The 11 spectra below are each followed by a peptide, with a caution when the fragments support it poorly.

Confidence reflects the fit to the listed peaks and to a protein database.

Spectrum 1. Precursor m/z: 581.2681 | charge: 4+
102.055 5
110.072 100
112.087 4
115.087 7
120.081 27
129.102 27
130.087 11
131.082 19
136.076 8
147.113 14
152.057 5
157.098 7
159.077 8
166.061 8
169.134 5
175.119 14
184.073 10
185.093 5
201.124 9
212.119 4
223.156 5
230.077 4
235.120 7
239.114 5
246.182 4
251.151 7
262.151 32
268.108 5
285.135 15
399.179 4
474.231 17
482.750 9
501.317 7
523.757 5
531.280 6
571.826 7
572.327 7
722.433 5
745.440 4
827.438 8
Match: FHNYFVTHLPS[+79.9663]SSLHPDSR picked at isotope +1, 25%; alternatively FHNYFVTHLPSSS[+79.9663]LHPDSR picked at isotope +1, 20%; alternatively FHNYFVTHLPSS[+79.9663]SLHPDSR picked at isotope +1, 15%; alternatively FHNY[+79.9663]FVTHLPSSSLHPDSR picked at isotope +1, 10%
Peak assignments under the best match: 175.119 (y1); 262.151 (y2); 474.231 (y4); 285.135 (b2); 399.179 (b3); 201.124 (internal VT); 223.156 (internal HL-CO); 235.120 (internal HP); 239.114 (internal TH); 251.151 (internal HL); 110.072 (imm(H)); 112.087 (imm(R-NH3)); 120.081 (imm(F)); 136.076 (imm(Y))

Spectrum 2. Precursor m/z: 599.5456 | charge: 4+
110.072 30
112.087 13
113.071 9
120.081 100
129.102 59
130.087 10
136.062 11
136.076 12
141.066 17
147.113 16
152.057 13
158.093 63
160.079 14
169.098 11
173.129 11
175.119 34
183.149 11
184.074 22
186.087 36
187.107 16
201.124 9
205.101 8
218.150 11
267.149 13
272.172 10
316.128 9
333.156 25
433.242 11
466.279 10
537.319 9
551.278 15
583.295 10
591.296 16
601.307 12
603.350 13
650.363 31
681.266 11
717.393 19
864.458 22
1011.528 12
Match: WEAMGETHRAVYATM[+15.9949]ALDKAK, 15%; alternatively RQSS[+79.9663]AAVSASTGDLGFKPPPSPR picked at isotope +2, 5%; alternatively RQS[+79.9663]SAAVSASTGDLGFKPPPSPR picked at isotope +2, 5%
Peak assignments under the best match: 147.113 (y1); 218.150 (y2); 316.128 (b2); 129.102 (y1-H2O); 130.087 (y1-NH3); 201.124 (y2-NH3); 110.072 (imm(H)); 112.087 (imm(R-NH3)); 136.076 (imm(Y))

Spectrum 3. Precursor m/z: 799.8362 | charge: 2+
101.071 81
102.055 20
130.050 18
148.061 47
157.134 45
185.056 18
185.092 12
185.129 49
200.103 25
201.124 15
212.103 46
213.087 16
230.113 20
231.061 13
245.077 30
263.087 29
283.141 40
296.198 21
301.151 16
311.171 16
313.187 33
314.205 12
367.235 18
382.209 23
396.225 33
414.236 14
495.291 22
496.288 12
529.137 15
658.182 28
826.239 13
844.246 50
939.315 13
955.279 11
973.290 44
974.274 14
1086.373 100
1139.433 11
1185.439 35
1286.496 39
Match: IAQTVIEADEEDDE plus a sodium ion in place of a proton (+21.982 Da), site not determined, 90%
Peak assignments: 148.061 (y1); 263.087 (y2); 529.137 (y4); 658.182 (y5); 844.246 (y7); 973.290 (y8); 1086.373 (y9); 1185.439 (y10); 1286.496 (y11); 185.129 (b2); 313.187 (b3); 414.236 (b4); 130.050 (y1-H2O); 245.077 (y2-H2O); 826.239 (y7-H2O); 955.279 (y8-H2O); 396.225 (b4-H2O); 495.291 (b5-H2O); 157.134 (a2); 200.103 (internal AQ); 201.124 (internal TV); 212.103 (internal QT-H2O); 230.113 (internal QT); 283.141 (internal AQT-H2O); 296.198 (internal TVI-H2O); 301.151 (internal AQT); 314.205 (internal TVI); 101.071 (imm(Q)); 102.055 (imm(E))

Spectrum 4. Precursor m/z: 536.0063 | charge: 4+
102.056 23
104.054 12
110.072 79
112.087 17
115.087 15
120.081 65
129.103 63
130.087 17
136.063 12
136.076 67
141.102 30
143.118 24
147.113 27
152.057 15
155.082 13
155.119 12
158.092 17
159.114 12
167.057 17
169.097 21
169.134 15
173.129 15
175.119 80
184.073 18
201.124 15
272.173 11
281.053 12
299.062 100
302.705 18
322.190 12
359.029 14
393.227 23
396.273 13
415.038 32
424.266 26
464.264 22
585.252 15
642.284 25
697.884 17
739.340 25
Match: APAQGS[+79.9663]GRRSNLTGNEAAFR picked at isotope +1, 30%; alternatively APAQGSGRRS[+79.9663]NLTGNEAAFR picked at isotope +1, 25%; alternatively APAQGSGRRSNLT[+79.9663]GNEAAFR picked at isotope +1, 25%
Peak assignments under the best match: 175.119 (y1); 322.190 (y2); 393.227 (y3); 464.264 (y4); 169.097 (b2); 158.092 (y1-NH3); 141.102 (a2); 102.056 (imm(E)); 112.087 (imm(R-NH3)); 120.081 (imm(F))

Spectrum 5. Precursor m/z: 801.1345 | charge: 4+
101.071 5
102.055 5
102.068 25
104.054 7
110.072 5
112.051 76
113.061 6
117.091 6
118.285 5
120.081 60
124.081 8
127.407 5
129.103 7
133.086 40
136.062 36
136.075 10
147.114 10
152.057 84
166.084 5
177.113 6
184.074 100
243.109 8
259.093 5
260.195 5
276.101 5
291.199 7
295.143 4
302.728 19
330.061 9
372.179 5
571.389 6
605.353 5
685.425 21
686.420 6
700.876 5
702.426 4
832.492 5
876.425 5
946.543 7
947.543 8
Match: QNPPS[+79.9663]LSSTVTTGMSLIEEMANFGGPTLLK picked at isotope +1, 10%; alternatively QNPPSLS[+79.9663]STVTTGMSLIEEMANFGGPTLLK picked at isotope +1, 10%; alternatively QNPPSLSS[+79.9663]TVTTGMSLIEEMANFGGPTLLK picked at isotope +1, 10%; alternatively QNPPSLSSTVTTGMS[+79.9663]LIEEMANFGGPTLLK picked at isotope +1, 10%
Peak assignments under the best match: 147.114 (y1); 260.195 (y2); 571.389 (y5); 685.425 (y7); 832.492 (y8); 946.543 (y9); 243.109 (b2); 129.103 (y1-H2O); 101.071 (a1); 276.101 (internal GMS); 372.179 (internal IEE); 102.055 (imm(E)); 104.054 (imm(M)); 120.081 (imm(F)); 947.543 (y9 13C)

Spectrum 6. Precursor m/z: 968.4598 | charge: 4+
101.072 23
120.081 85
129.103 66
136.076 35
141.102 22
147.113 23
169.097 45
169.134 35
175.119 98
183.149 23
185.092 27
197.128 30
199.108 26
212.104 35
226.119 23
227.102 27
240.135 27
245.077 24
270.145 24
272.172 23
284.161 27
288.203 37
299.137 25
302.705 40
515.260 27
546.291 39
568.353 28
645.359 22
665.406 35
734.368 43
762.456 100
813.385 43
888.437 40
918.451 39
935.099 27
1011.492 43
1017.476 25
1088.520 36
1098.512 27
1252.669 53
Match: ERPIS[+79.9663]EMTVSEISGSSIPNSPEPAPVSPTPSNPQDR picked at isotope +1, 25%; alternatively ERPISEMT[+79.9663]VSEISGSSIPNSPEPAPVSPTPSNPQDR picked at isotope +1, 10%; alternatively ERPISEMTVS[+79.9663]EISGSSIPNSPEPAPVSPTPSNPQDR picked at isotope +1, 10%
Peak assignments under the best match: 175.119 (y1); 515.260 (y4); 813.385 (y7); 1011.492 (y9); 1098.512 (y10); 888.437 (y17^2); 240.135 (b4-NH3^2); 284.161 (internal PVS); 299.137 (internal PNS); 101.072 (imm(Q))

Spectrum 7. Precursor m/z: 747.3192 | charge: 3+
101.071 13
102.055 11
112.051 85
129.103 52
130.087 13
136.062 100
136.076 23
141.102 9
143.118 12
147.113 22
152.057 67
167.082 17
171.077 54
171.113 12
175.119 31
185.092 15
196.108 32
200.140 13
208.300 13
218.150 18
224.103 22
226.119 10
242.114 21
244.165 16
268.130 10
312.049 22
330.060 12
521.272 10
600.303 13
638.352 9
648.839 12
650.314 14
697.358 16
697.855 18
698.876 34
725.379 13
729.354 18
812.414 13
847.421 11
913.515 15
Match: S[+79.9663]TAPSTAGNSADEGTSSGSYLAK picked at isotope +1, 40%; alternatively ST[+79.9663]APSTAGNSADEGTSSGSYLAK picked at isotope +1, 20%; alternatively STAPS[+79.9663]TAGNSADEGTSSGSYLAK picked at isotope +1, 5%; alternatively STAPSTAGNS[+79.9663]ADEGTSSGSYLAK picked at isotope +1, 5%
Peak assignments under the best match: 147.113 (y1); 218.150 (y2); 638.352 (y6); 725.379 (y7); 812.414 (y8); 129.103 (y1-H2O); 130.087 (y1-NH3); 200.140 (y2-H2O); 171.077 (b2-H3PO4); 242.114 (b3-H3PO4); 102.055 (imm(E)); 136.076 (imm(Y))

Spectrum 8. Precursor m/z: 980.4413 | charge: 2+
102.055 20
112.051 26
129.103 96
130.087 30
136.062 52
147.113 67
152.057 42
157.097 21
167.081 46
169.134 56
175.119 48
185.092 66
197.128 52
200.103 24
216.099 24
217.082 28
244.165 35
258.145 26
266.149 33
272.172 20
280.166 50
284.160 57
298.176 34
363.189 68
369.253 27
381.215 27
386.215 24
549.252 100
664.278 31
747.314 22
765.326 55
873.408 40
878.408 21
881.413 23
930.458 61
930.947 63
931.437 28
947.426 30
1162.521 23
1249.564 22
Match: VPSLTNSSQS[+79.9663]ITDGESEK picked at isotope +1, 60%; alternatively VPSLTNSS[+79.9663]QSITDGESEK picked at isotope +1, 25%
Peak assignments under the best match: 147.113 (y1); 363.189 (y3); 549.252 (y5); 664.278 (y6); 765.326 (y7); 878.408 (y8); 197.128 (b2); 284.160 (b3); 129.103 (y1-H2O); 130.087 (y1-NH3); 258.145 (y2-H2O); 747.314 (y7-H2O); 947.426 (y9-H3PO4); 1162.521 (y11-H3PO4); 1249.564 (y12-H3PO4); 881.413 (y17-H3PO4^2); 266.149 (b3-H2O); 169.134 (a2); 930.947 (parent-H3PO4^2); 157.097 (internal PS-CO); 167.081 (internal PS-H2O); 185.092 (internal PS); 216.099 (internal TN); 217.082 (internal TD); 280.166 (internal PSL-H2O); 298.176 (internal PSL); 102.055 (imm(E))

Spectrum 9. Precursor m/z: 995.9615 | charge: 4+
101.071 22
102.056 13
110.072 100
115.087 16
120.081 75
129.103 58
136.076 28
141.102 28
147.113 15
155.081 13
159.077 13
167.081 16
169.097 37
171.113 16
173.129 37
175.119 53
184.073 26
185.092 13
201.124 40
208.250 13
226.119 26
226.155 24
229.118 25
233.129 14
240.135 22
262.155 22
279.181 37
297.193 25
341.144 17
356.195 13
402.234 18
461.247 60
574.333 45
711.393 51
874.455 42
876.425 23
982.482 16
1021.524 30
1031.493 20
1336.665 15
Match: KPAPGADEVMTGISHPYPS[+79.9663]PTVETTDAQFYHISAQR picked at isotope +2, 70%; alternatively KPAPGADEVMTGIS[+79.9663]HPYPSPTVETTDAQFYHISAQR picked at isotope +2, 5%; alternatively KPAPGADEVMT[+79.9663]GISHPYPSPTVETTDAQFYHISAQR picked at isotope +2, 5%
Peak assignments under the best match: 175.119 (y1); 461.247 (y4); 574.333 (y5); 711.393 (y6); 356.195 (y6^2); 874.455 (y7); 1021.524 (y8); 982.482 (y17^2); 226.155 (b2); 297.193 (b3); 876.425 (b17^2); 279.181 (b3-H2O); 1336.665 (b14-H2O); 141.102 (internal PA-CO); 155.081 (internal PG); 159.077 (internal TG); 169.097 (internal PA); 171.113 (internal GI); 173.129 (internal IS-CO); 201.124 (internal IS); 226.119 (internal APG); 229.118 (internal EV); 341.144 (internal PGAD); 101.071 (imm(Q)); 102.056 (imm(E)); 110.072 (imm(H)); 120.081 (imm(F)); 136.076 (imm(Y))

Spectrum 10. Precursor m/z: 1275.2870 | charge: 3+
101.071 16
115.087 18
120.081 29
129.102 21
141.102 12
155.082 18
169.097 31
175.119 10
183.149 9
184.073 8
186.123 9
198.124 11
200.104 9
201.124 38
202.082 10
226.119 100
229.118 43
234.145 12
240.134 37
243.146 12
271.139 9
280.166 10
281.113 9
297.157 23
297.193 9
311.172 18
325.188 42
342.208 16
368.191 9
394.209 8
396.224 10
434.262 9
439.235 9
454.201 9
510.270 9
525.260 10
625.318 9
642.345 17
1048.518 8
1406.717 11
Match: ATAPQVSTSAPLSFASLPLS[+79.9663]PAVGRWDDEVEESISK picked at isotope +1, 50%; alternatively ATAPQVSTSAPLSFASLPLSPAVGRWDDEVEES[+79.9663]ISK picked at isotope +1, 5%
Peak assignments under the best match: 234.145 (y2); 434.262 (y4); 129.102 (y1-H2O); 1048.518 (y19-H3PO4^2); 155.082 (b2-H2O); 226.119 (b3-H2O); 297.157 (internal APQ); 325.188 (internal PQV); 396.224 (internal APQV); 101.071 (imm(Q)); 120.081 (imm(F))

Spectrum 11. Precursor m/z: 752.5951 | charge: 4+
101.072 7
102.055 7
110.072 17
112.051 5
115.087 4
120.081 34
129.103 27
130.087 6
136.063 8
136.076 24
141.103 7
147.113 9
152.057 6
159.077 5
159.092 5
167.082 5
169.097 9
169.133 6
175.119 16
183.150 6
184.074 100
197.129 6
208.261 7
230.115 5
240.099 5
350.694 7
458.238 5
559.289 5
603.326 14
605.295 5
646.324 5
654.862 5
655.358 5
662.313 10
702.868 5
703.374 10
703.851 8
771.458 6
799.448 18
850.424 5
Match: VRFEAPVVSAEQQEEDDKGFSTVDS[+79.9663]R picked at isotope +2, 80%; alternatively VRFEAPVVSAEQQEEDDKGFST[+79.9663]VDSR picked at isotope +2, 5%
Peak assignments under the best match: 175.119 (y1); 603.326 (b5); 350.694 (b6^2); 799.448 (b7); 850.424 (b15^2); 458.238 (y4-H3PO4); 559.289 (y5-H3PO4); 646.324 (y6-H3PO4); 120.081 (b2-NH3^2); 771.458 (a7); 101.072 (imm(Q)); 102.055 (imm(E))

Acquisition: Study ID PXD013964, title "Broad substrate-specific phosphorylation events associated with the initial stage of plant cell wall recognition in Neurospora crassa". Origin (species): Neurospora crassa. Digest: trypsin. Acquired on Q Exactive.